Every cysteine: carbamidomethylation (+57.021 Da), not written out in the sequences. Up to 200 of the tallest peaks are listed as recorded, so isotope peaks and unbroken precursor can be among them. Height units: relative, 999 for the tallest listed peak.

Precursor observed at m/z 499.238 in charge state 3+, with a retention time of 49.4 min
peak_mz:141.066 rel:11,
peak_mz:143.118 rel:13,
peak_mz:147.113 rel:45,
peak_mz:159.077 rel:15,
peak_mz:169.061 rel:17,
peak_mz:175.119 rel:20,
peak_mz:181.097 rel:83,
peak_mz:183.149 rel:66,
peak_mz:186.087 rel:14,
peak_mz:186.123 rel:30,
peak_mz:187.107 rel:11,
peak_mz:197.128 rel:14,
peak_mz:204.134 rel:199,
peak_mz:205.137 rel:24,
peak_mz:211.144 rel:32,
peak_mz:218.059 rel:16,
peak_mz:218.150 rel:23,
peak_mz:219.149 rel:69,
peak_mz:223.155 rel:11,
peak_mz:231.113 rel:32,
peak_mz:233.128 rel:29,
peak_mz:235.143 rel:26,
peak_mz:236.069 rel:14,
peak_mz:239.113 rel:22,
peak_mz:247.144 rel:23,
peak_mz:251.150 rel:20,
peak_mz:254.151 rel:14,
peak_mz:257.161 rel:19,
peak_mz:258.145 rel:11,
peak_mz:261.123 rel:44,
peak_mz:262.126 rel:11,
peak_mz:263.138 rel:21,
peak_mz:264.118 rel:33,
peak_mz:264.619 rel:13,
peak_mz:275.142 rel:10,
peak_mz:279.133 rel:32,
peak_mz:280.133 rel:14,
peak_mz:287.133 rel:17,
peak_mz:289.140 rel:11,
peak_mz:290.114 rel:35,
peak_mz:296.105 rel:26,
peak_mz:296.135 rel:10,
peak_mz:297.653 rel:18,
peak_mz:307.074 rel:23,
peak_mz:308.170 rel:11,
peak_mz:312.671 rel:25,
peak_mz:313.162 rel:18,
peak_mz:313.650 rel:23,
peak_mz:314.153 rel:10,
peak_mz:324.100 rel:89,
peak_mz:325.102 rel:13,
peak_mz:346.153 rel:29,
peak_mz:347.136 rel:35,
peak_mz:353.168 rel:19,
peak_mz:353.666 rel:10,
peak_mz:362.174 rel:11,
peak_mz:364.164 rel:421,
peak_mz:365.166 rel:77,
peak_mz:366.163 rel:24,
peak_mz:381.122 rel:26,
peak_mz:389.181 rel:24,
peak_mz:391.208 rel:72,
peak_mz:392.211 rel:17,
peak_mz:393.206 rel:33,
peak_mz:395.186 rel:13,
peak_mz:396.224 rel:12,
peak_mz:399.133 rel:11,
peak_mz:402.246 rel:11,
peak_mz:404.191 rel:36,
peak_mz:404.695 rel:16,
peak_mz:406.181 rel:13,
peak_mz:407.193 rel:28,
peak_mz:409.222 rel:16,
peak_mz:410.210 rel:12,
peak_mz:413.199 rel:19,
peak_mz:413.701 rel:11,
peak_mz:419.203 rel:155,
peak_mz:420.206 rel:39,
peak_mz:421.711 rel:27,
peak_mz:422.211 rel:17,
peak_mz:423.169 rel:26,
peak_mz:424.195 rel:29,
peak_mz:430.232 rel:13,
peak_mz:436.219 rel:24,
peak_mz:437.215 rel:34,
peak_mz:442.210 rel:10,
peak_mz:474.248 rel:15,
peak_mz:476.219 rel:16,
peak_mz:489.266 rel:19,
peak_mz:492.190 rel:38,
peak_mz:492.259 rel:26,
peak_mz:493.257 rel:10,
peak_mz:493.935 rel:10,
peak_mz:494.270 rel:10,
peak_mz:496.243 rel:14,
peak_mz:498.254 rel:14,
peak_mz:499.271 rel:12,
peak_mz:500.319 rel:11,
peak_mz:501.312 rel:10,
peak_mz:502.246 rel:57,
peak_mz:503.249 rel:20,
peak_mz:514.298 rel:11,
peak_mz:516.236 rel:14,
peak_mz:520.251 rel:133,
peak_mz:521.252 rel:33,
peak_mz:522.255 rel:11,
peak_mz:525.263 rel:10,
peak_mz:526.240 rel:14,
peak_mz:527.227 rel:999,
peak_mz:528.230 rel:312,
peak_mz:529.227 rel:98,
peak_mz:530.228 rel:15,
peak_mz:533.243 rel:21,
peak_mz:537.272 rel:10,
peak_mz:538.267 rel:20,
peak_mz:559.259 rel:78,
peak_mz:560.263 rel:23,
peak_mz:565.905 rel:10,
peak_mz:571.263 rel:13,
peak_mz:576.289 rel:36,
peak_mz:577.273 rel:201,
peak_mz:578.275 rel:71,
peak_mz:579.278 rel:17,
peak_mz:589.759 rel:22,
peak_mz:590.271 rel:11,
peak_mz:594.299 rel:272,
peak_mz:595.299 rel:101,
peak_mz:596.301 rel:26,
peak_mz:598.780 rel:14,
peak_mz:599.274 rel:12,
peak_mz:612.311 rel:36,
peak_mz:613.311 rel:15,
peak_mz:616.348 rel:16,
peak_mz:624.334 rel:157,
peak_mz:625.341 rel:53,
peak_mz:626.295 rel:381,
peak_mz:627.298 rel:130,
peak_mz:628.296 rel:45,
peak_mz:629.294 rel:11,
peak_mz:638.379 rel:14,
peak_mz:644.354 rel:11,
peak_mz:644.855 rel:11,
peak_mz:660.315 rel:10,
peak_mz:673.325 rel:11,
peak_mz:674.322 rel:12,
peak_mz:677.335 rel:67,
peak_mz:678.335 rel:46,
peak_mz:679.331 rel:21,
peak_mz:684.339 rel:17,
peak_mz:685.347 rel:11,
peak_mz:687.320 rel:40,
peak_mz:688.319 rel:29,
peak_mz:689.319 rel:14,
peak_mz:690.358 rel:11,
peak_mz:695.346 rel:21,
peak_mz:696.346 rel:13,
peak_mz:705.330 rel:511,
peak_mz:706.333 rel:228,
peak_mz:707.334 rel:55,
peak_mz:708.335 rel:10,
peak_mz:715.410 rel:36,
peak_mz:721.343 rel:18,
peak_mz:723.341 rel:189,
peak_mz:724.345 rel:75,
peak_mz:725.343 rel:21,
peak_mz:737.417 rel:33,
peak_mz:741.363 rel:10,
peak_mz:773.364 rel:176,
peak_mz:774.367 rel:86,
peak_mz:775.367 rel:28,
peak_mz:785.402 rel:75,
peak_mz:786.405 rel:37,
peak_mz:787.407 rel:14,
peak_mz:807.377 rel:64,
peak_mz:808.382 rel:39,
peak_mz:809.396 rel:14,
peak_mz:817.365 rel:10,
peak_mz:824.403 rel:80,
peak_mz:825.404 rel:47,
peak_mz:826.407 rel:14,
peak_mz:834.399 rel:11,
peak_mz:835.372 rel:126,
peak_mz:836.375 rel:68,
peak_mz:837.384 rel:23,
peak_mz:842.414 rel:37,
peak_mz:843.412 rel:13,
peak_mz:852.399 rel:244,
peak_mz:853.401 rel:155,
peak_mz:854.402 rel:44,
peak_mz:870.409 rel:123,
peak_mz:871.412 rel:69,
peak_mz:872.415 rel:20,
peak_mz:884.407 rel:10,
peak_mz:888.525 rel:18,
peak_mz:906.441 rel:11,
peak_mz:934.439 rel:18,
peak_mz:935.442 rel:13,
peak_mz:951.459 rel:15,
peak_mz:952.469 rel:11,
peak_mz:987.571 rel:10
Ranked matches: {"EGIHTGQFVYCGK": "99%"}
Matched intensity: 64%; Bonds covered: 9 of 12; Protein: Large ribosomal subunit protein uL2 (RPL8, P62917); Position in protein: 80-92; Taxon: Homo sapiens
Fragment annotation: 527.227 -> y4, 705.330 -> b7-H2O, 364.164 -> y3, 626.295 -> y5, 528.230 -> y4 isotope, 852.399 -> b8-H2O, 706.333 -> b7-H2O isotope, 577.273 -> b6-H2O, 204.134 -> y2, 723.341 -> b7, 773.364 -> y6, 419.203 -> b4-H2O, 853.401 -> b8-H2O isotope, 520.251 -> b5-H2O, 627.298 -> y5 isotope, 870.409 -> b8, 324.100 -> internal-YC, 774.367 -> y6 isotope, 365.166 -> y3 isotope, 724.345 -> b7 isotope, 578.275 -> b6-H2O isotope, 219.149 -> internal-FV-CO, 871.412 -> b8 isotope, 707.334 -> b7-H2O 2nd isotope, 628.296 -> y5 2nd isotope, 147.113 -> y1, 854.402 -> b8-H2O 2nd isotope, 420.206 -> b4-H2O isotope, 842.414 -> a8, 347.136 -> y3-NH3, 437.215 -> b4, 521.252 -> b5-H2O isotope, 264.118 -> y4^2+, 186.123 -> y2-H2O, 346.153 -> y3-H2O, 424.195 -> internal-HTGQ, 775.367 -> y6 2nd isotope, 381.122 -> internal-YCG, 423.169 -> internal-VYC, 235.143 -> internal-VY-CO, 296.105 -> internal-YC-CO, 205.137 -> y2 isotope, 247.144 -> internal-FV, 313.650 -> y5^2+, 239.113 -> internal-HT, 695.346 -> a7, 725.343 -> b7 2nd isotope, 263.138 -> internal-VY, 251.150 -> internal-IH, 538.267 -> b5, 872.415 -> b8 2nd isotope, 353.168 -> b7-H2O^2+, 169.061 -> b2-H2O, 579.278 -> b6-H2O 2nd isotope, 287.133 -> internal-TGQ, 218.059 -> internal-CG, 951.459 -> b9-H2O, 159.077 -> a2, 598.780 -> y10^2+, 186.087 -> internal-GQ, 696.346 -> a7 isotope, 325.102 -> internal-YC isotope, 843.412 -> a8 isotope, 264.619 -> y4^2+ isotope, 410.210 -> internal-FVY, 187.107 -> y2-NH3, 952.469 -> b9-H2O isotope, 590.271 -> y10-NH3^2+, 308.170 -> internal-GIH, 629.294 -> y5 3rd isotope, 289.140 -> b6-H2O^2+, 223.155 -> internal-IH-CO, 362.174 -> b7^2+, 522.255 -> b5-H2O 2nd isotope, 296.135 -> internal-HTG, 314.153 -> y5^2+ isotope, 708.335 -> b7-H2O 3rd isotope

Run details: The sample was sourced from Homo sapiens. The sample: strain: NB4; material: cells; medium: RPMI-1640; method: label-free nanoLC-MS/MS, Q Exactive, Top10 HCD. Frag. method: HCD.